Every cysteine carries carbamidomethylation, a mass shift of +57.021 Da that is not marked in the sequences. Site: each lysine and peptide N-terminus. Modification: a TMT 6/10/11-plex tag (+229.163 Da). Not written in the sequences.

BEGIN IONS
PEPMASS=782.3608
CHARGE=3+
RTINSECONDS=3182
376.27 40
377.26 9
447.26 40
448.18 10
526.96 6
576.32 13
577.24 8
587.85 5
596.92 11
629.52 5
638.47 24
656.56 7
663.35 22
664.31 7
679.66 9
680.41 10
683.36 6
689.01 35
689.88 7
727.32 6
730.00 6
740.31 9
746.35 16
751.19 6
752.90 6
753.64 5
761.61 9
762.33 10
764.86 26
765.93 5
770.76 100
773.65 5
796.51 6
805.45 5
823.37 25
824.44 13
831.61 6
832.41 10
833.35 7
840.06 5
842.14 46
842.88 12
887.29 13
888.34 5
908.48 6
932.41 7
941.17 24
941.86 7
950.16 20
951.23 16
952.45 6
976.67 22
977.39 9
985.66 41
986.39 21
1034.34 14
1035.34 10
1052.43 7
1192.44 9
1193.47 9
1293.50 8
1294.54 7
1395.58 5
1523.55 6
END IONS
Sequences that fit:
1. SSCYCFGTTTQCSEAK, 0.99
Modifications: only the fixed ones
Intensity explained: 53%
Backbone bonds with an ion: 10 of 15
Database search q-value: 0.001
Protein's organism: Homo sapiens
Observed mass: 2344.061 Da
Specificity: one end was not made by the enzyme
Peaks accounted for:
y1 376.27
y1 13C 377.26
y2 447.26
y2 13C 448.18
y7^2 526.96
y3 576.32
b8-H2O^2 587.85
b8^2 596.92
b9-H2O^2 638.47
y10^2 656.56
y4 663.35
y4 13C 664.31
b10-H2O^2 689.01
b4 727.32
y11^2 730.00
b11-H2O^2 752.90
b11^2 762.33
y5-H2O 805.45
y5 823.37
y5 13C 824.44
b12^2 842.14
b5 887.29
b5 13C 888.34
b14^2 950.16
b15^2 985.66
b6 1034.34
b6 13C 1035.34
y7 1052.43
b8 1192.44
b9 1293.50

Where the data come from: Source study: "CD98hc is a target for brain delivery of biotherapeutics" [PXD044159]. Organism of origin: Homo sapiens. Proteolysis was carried out with trypsin. Instrument: Orbitrap Fusion, CID. Fragment tolerance: 0.5 m/z.